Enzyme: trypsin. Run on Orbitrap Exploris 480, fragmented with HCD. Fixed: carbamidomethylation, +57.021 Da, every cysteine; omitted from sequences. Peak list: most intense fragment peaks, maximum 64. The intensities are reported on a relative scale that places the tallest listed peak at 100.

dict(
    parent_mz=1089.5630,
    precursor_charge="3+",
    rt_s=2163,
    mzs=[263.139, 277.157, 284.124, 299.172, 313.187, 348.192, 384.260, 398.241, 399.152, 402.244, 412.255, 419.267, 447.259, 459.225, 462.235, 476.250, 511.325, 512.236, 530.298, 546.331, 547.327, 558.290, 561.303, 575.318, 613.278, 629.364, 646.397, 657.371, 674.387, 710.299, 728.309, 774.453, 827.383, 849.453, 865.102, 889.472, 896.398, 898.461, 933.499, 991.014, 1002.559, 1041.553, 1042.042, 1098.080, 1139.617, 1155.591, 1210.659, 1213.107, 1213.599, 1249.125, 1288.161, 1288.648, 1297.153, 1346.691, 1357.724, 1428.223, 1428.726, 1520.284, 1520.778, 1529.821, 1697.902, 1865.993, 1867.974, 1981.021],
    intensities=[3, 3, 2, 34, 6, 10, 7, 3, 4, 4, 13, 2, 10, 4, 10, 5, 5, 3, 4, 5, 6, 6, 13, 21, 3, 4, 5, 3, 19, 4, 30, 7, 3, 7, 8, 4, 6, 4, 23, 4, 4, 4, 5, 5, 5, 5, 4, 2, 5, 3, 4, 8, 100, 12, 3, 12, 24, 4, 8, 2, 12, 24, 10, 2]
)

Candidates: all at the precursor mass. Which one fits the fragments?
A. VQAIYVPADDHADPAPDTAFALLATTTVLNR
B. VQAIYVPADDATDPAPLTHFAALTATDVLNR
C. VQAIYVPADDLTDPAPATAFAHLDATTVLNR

Choice C (VQAIYVPADDLTDPAPATAFAHLDATTVLNR). The b and y ions that match come to 12 for A, 15 for B and 25 for C.

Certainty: almost certain, 99%
Explained peaks: 263.14 = internal YV, 277.16 = internal IY, 284.12 = internal PAD, 299.17 = b(3), 313.19 = internal QAI, 348.19 = internal AIY, 384.26 = a(4), 399.15 = internal PADD, 402.24 = y(3), 412.26 = b(4), 447.26 = internal AIYV, 476.25 = internal QAIY, 512.24 = internal PADDL, 547.33 = a(5), 558.29 = b(5)-NH3, 561.30 = y(10)-H2O^2, 575.32 = b(5), 646.40 = a(6), 657.37 = b(6)-NH3, 674.39 = b(6), 774.45 = y(7), 849.45 = y(16)^2, 889.47 = y(8), 933.50 = y(18)^2, 991.01 = y(19)^2, 1002.56 = y(9), 1098.08 = y(21)^2, 1139.62 = y(10), 1155.59 = y(22)^2, 1210.66 = y(11), 1213.11 = y(23)^2, 1213.60 = y(23)^2 13C, 1288.16 = y(25)-H2O^2, 1288.65 = y(25)-NH3^2, 1297.15 = y(25)^2, 1346.69 = y(26)^2, 1357.72 = y(12), 1428.22 = y(27)^2, 1428.73 = y(27)^2 13C, 1520.28 = y(29)^2, 1520.78 = y(29)^2 13C, 1529.82 = y(14), 1697.90 = y(16), 1865.99 = y(18), 1981.02 = y(19)